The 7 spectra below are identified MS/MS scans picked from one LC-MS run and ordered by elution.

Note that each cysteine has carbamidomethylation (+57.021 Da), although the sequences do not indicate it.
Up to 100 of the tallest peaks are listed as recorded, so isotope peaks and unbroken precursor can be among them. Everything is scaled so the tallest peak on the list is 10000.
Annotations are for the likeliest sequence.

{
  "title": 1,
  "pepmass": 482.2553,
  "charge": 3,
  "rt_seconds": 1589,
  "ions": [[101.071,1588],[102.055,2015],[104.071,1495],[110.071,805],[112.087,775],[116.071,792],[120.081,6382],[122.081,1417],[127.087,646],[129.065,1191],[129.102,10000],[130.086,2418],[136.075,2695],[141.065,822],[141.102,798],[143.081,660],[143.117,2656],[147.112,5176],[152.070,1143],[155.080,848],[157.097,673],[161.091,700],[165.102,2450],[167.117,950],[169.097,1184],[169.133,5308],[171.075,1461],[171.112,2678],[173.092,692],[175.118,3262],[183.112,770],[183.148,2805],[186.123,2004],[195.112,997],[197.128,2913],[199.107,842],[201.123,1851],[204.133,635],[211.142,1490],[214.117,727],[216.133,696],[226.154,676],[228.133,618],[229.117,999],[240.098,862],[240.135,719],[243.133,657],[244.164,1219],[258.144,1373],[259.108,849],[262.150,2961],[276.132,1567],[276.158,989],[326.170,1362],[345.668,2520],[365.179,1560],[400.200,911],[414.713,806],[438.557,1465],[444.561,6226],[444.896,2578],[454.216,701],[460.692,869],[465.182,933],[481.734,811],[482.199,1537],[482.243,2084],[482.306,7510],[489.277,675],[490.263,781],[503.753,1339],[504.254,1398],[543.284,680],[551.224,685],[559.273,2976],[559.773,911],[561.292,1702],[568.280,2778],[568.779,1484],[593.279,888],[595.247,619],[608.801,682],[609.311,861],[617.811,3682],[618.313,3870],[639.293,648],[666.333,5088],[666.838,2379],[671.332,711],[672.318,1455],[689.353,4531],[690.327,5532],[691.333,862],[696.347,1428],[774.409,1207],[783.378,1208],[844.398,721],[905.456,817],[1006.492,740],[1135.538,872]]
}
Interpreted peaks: 147.112: y1+ +K, 276.158: y2+ +E, 593.279: y5+ +TSE, 690.327: y6+ +P, 345.668: y6++, 905.456: y8+ +SK, 1006.492: y9+ +T, 503.753: y9++, 1135.538: y10+ +E, 568.280: y10++, 617.811: y11++ +V, 666.333: y12++ +P, 444.561: y12+++, 211.142: b2+ +LP, 129.102: y1-H2O+, 130.086: y1-NH3+, 258.144: y2-H2O+, 672.318: y6-H2O+, 559.273: y10-H2O++, 608.801: y11-H2O++, 609.311: b6-H2O+, 183.148: a2+, 326.170: internal PVE, 102.055: immonium E, 444.896: y12+++ 13C, 504.254: y9++ 13C, 559.773: y10-H2O++ 13C, 568.779: y10++ 13C, 618.313: y11++ 13C, 666.838: y12++ 13C, 691.333: y6+ 13C
Peptide candidates: {"LPVETSKPTSEEK": "near certain, 99%"}
Intensity explained: 43%
Bond coverage: 9 of 12
Precursor neutral mass: 1443.744 Da

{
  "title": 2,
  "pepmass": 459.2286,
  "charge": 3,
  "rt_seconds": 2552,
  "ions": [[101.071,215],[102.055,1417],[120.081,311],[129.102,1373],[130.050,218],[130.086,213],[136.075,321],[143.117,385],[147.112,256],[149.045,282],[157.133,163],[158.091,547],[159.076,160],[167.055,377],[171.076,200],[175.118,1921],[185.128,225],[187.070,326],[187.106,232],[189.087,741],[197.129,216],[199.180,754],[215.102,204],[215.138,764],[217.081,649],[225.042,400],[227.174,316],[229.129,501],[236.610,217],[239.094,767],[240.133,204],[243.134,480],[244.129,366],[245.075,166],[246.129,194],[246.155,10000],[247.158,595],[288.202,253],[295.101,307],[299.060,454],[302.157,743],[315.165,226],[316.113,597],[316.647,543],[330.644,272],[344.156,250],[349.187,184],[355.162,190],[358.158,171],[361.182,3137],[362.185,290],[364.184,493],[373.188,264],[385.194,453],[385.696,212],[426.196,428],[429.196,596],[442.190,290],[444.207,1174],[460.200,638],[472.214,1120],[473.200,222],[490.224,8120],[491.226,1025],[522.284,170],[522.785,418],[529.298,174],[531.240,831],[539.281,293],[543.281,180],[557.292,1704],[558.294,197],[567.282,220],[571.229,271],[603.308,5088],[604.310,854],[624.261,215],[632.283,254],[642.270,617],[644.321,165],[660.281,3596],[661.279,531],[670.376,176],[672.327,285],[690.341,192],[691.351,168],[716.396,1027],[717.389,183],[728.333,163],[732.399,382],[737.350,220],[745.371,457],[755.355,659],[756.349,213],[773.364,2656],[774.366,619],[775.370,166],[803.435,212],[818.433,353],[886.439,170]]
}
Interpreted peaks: 175.118: y1+ +R, 246.155: y2+ +A, 361.182: y3+ +D, 490.224: y4+ +E, 603.308: y5+ +L, 302.157: y5++, 716.396: y6+ +L, 217.081: b2+ +SE, 531.240: b5+ +KDA, 660.281: b6+ +E, 330.644: b6++, 773.364: b7+ +L, 158.091: y1-NH3+, 229.129: y2-NH3+, 344.156: y3-NH3+, 472.214: y4-H2O+, 473.200: y4-NH3+, 236.610: y4-H2O++, 442.190: b4-H2O+, 642.270: b6-H2O+, 755.355: b7-H2O+, 189.087: a2+, 632.283: a6+, 745.371: a7+, 159.076: internal DA-CO, 187.070: internal DA, 199.180: internal LL-CO, 215.138: internal EL-CO, 227.174: internal LL, 243.134: internal EL, 244.129: internal KD, 245.075: internal ED, 315.165: internal KDA, 316.113: internal DAE, 358.158: internal LED, 429.196: internal DAEL, 444.207: internal EKDA, 102.055: immonium E, 247.158: y2+ 13C, 362.185: y3+ 13C, 491.226: y4+ 13C, 604.310: y5+ 13C, 661.279: b6+ 13C, 774.366: b7+ 13C, 775.370: b7+ 13C2
Peptide candidates: {"SEKDAELLEDAR": "near certain, 99%"}
Intensity explained: 76%
Bond coverage: 8 of 11
Precursor neutral mass: 1374.664 Da

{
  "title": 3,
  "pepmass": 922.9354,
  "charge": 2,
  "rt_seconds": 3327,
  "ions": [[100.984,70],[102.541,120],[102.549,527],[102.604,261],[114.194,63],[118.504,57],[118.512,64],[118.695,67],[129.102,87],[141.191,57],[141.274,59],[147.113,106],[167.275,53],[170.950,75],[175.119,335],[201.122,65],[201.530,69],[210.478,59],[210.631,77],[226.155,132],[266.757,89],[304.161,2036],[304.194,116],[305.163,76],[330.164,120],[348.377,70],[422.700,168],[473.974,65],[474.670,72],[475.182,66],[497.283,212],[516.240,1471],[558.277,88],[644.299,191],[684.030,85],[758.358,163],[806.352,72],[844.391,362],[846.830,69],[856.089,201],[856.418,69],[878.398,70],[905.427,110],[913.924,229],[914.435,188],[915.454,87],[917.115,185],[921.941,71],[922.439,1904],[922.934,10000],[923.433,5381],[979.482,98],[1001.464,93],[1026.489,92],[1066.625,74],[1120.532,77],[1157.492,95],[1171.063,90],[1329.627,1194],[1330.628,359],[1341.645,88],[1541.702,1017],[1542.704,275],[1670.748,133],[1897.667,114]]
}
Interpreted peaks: 175.119: y1+ +R, 304.161: y2+ +E, 516.240: y4+ +PD, 844.391: y7+ +GRD, 644.299: y12++, 758.358: y14++ +VE, 201.122: b2+ +SL, 330.164: b3+ +E, 558.277: b5+ +VE, 1329.627: b13+, 1541.702: b15+ +PD, 1670.748: b16+ +E, 1157.492: y11-NH3+, 913.924: p-H2O++, 922.934: p++, 305.163: y2+ 13C, 923.433: p++ 13C, 1330.628: b13+ 13C, 1542.704: b15+ 13C
Peptide candidates: {"SLEVEIGSADGRDPDER": "very likely, 90%"}
Intensity explained: 78%
Bond coverage: 7 of 16
Precursor neutral mass: 1843.856 Da

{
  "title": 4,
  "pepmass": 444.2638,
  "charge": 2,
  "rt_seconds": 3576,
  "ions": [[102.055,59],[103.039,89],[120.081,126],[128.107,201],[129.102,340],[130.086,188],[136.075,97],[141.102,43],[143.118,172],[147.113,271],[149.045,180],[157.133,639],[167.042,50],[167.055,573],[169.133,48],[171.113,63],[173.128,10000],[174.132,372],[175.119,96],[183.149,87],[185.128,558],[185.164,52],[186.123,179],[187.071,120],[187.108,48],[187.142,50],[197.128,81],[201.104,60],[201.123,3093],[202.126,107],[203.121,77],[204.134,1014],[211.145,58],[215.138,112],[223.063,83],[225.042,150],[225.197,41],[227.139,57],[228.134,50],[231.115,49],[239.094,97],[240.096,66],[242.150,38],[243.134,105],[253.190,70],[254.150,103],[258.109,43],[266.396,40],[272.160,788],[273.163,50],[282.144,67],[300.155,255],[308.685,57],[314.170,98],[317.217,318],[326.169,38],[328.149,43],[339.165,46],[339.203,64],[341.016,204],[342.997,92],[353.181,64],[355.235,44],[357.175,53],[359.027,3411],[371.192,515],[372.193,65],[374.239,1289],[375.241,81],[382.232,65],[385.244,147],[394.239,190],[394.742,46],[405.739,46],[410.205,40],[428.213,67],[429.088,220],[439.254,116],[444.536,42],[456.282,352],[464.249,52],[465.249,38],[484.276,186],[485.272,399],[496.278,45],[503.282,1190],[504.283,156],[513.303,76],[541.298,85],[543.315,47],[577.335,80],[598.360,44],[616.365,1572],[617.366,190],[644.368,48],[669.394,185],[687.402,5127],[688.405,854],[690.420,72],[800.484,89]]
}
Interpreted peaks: 147.113: y1+ +K, 204.134: y2+ +G, 317.217: y3+ +L, 374.239: y4+ +G, 503.282: y5+ +E, 616.365: y6+ +L, 308.685: y6++, 687.402: y7+ +A, 800.484: y8+ +L, 201.123: b2+ +SL, 272.160: b3+ +A, 385.244: b4+ +L, 129.102: y1-H2O+, 130.086: y1-NH3+, 186.123: y2-H2O+, 187.108: y2-NH3+, 485.272: y5-H2O+, 598.360: y6-H2O+, 669.394: y7-H2O+, 254.150: b3-H2O+, 496.278: b5-H2O+, 173.128: a2+, 143.118: internal GL-CO, 157.133: internal LA-CO, 171.113: internal GL, 185.128: internal LA, 187.071: internal EG, 215.138: internal LE-CO, 228.134: internal GLG, 243.134: internal LE, 282.144: internal LEG-H2O, 300.155: internal LEG, 314.170: internal ALE, 357.175: internal EGLG, 371.192: internal ALEG, 102.055: immonium E, 174.132: a2+ 13C, 202.126: b2+ 13C, 273.163: b3+ 13C, 372.193: internal ALEG 13C, 375.241: y4+ 13C, 504.283: y5+ 13C, 617.366: y6+ 13C, 688.405: y7+ 13C
Peptide candidates: {"SLALEGLGK": "near certain, 99%"}
Intensity explained: 78%
Bond coverage: 8 of 8
Precursor neutral mass: 886.513 Da

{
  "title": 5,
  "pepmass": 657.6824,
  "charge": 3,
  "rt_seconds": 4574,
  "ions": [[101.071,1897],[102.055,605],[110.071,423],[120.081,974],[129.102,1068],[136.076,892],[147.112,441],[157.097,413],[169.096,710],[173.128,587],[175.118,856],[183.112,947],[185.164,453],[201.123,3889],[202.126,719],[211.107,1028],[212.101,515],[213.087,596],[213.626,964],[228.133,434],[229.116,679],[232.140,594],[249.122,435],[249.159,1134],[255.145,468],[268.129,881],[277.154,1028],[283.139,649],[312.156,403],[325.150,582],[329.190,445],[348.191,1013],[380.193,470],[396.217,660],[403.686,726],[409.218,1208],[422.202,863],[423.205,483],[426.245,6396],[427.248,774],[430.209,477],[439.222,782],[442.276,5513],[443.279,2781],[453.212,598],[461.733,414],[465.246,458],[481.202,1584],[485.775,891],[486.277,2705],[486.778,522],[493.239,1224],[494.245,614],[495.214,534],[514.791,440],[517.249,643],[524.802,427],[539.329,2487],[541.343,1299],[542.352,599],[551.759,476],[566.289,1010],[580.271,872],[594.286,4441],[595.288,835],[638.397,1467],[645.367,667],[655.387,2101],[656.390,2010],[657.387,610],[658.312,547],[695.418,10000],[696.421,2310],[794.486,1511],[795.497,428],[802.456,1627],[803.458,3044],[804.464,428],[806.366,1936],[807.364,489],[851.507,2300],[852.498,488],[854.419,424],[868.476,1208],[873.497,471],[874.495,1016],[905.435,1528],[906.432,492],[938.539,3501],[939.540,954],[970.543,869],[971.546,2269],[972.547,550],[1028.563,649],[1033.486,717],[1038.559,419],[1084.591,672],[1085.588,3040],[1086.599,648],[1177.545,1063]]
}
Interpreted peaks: 175.118: y1+ +R, 329.190: y3+ +GP, 426.245: y4+ +P, 213.626: y4++, 539.329: y5+ +I, 638.397: y6+ +V, 695.418: y7+ +G, 794.486: y8+ +V, 851.507: y9+ +G, 938.539: y10+ +S, 481.202: b4+, 594.286: b5+ +I, 806.366: b7+ +PD, 403.686: b7++, 905.435: b8+ +V, 1033.486: b9+ +Q, 517.249: b9++, 1177.545: b11+ +SG, 255.145: y2-NH3+, 409.218: y4-NH3+, 524.802: y11-H2O++, 551.759: b10-H2O++, 580.271: b11-H2O++, 566.289: a5+, 129.102: internal GV-CO, 157.097: internal GV, 213.087: internal PD, 228.133: internal VQ, 312.156: internal PDV, 380.193: internal EHI, 101.071: immonium Q, 102.055: immonium E, 110.071: immonium H, 427.248: y4+ 13C, 595.288: b5+ 13C, 696.421: y7+ 13C, 807.364: b7+ 13C, 906.432: b8+ 13C, 939.540: y10+ 13C
Peptide candidates: {"VDEHIPDVQSGVGVIPGPR": "near certain, 99%"}
Intensity explained: 48%
Bond coverage: 13 of 18
Precursor neutral mass: 1970.025 Da

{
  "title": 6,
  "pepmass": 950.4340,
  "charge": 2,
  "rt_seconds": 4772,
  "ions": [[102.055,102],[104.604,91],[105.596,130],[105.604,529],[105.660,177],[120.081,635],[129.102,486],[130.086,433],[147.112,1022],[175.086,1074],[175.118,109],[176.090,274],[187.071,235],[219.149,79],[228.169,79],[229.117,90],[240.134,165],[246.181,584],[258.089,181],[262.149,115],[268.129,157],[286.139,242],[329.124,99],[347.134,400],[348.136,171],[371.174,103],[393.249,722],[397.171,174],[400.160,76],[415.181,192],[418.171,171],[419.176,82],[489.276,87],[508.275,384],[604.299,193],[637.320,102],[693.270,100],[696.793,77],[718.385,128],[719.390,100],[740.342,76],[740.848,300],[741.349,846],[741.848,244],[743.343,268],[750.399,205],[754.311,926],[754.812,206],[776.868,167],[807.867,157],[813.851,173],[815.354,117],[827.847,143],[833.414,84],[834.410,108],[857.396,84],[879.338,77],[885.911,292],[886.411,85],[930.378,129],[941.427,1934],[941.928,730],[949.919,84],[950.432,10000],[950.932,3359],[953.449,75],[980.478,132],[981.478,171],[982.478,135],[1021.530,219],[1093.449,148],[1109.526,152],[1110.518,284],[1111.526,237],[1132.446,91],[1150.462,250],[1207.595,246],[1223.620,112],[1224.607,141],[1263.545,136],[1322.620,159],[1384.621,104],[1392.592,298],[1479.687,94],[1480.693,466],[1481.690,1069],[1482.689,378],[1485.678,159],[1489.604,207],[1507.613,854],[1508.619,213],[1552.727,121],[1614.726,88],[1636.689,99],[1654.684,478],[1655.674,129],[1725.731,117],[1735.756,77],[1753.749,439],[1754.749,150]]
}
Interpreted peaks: 147.112: y1+ +K, 246.181: y2+ +V, 393.249: y3+ +F, 508.275: y4+ +D, 637.320: y5+ +E, 750.399: y6+ +L, 1021.530: y8+ +RD, 1207.595: y10+ +AD, 604.299: y10++, 1322.620: y11+ +D, 1485.678: y12+ +Y, 743.343: y12++, 1614.726: y13+ +E, 807.867: y13++, 857.396: y14++ +V, 885.911: y15++ +G, 187.071: b2+ +EG, 286.139: b3+ +V, 415.181: b4+ +E, 693.270: b6+ +YD, 879.338: b8+ +AD, 1150.462: b10+ +RD, 1263.545: b11+ +L, 1392.592: b12+ +E, 696.793: b12++, 1507.613: b13+ +D, 754.311: b13++, 1654.684: b14+ +F, 827.847: b14++, 1753.749: b15+ +V, 129.102: y1-H2O+, 130.086: y1-NH3+, 228.169: y2-H2O+, 268.129: b3-H2O+, 397.171: b4-H2O+, 1132.446: b10-H2O+, 1489.604: b13-H2O+, 1735.756: b15-H2O+, 102.055: a1+, 941.427: p-H2O++, 950.432: p++, 229.117: internal VE, 120.081: immonium F, 754.812: b13++ 13C, 886.411: y15++ 13C, 941.928: p-H2O++ 13C, 950.932: p++ 13C, 1508.619: b13+ 13C, 1655.674: b14+ 13C, 1754.749: b15+ 13C
Peptide candidates: {"EGVEYDADRDLEDFVK": "near certain, 99%"}
Intensity explained: 73%
Bond coverage: 13 of 15
Precursor neutral mass: 1898.853 Da

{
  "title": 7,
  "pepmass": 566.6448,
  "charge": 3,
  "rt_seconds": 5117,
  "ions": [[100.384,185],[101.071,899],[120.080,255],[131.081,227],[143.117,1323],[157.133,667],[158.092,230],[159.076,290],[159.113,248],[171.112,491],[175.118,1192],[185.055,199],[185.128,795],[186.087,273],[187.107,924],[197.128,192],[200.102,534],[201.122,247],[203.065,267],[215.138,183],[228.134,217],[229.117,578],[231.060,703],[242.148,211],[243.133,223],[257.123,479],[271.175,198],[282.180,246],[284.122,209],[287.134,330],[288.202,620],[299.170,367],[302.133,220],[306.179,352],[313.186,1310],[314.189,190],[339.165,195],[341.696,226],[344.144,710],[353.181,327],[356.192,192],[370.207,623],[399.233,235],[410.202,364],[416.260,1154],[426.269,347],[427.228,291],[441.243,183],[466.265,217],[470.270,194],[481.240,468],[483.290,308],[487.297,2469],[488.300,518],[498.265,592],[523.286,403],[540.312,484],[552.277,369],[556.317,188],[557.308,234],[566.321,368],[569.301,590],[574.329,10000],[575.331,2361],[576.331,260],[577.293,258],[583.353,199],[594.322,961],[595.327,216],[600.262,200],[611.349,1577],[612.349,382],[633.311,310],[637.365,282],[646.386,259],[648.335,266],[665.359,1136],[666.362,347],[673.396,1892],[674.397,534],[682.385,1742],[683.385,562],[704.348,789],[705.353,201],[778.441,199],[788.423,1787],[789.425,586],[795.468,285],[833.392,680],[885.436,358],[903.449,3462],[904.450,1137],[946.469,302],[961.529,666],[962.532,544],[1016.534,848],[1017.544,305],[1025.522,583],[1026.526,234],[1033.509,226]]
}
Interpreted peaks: 175.118: y1+ +R, 288.202: y2+ +L, 416.260: y3+ +Q, 487.297: y4+ +A, 574.329: y5+ +S, 673.396: y6+ +V, 788.423: y7+ +D, 903.449: y8+ +D, 1016.534: y9+ +I, 185.128: b2+ +IA, 313.186: b3+ +Q, 426.269: b4+ +L, 540.312: b5+ +N, 611.349: b6+ +A, 682.385: b7+ +A, 795.468: b8+ +I, 1025.522: b10+ +DD, 158.092: y1-NH3+, 271.175: y2-NH3+, 399.233: y3-NH3+, 470.270: y4-NH3+, 556.317: y5-H2O+, 557.308: y5-NH3+, 885.436: y8-H2O+, 523.286: b5-NH3+, 594.322: b6-NH3+, 665.359: b7-NH3+, 778.441: b8-NH3+, 157.133: a2+, 583.353: a6+, 131.081: internal SA-CO, 159.076: internal SA, 159.113: internal VS-CO, 186.087: internal NA, 187.107: internal VS, 200.102: internal AQ, 201.122: internal ID-CO, 203.065: internal DD-CO, 228.134: internal LN, 229.117: internal ID, 231.060: internal DD, 242.148: internal QL, 257.123: internal NAA, 284.122: internal DVS-H2O, 287.134: internal SAQ, 299.170: internal LNA, 302.133: internal DVS, 344.144: internal IDD, 356.192: internal QLN, 370.207: internal LNAA, 427.228: internal AQLN, 101.071: immonium Q, 314.189: b3+ 13C, 488.300: y4+ 13C, 575.331: y5+ 13C, 576.331: y5+ 13C2, 595.327: b6-NH3+ 13C, 612.349: b6+ 13C, 666.362: b7-NH3+ 13C, 674.397: y6+ 13C, 683.385: b7+ 13C, 789.425: y7+ 13C, 904.450: y8+ 13C, 1017.544: y9+ 13C, 1026.526: b10+ 13C
Peptide candidates: {"IAQLNAAIDDVSAQLR": "near certain, 99%"}
Intensity explained: 80%
Bond coverage: 14 of 15
Precursor neutral mass: 1696.913 Da

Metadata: Sample species: Marchantia polymorpha. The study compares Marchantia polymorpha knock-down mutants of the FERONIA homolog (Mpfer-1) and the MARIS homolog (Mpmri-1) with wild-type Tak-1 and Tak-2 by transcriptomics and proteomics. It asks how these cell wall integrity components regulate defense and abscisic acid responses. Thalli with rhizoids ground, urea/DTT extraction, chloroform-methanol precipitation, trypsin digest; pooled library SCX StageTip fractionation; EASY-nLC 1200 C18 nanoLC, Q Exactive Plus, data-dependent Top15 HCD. The protease here was trypsin. Instrument used: Q Exactive Plus. Fragmentation used: HCD.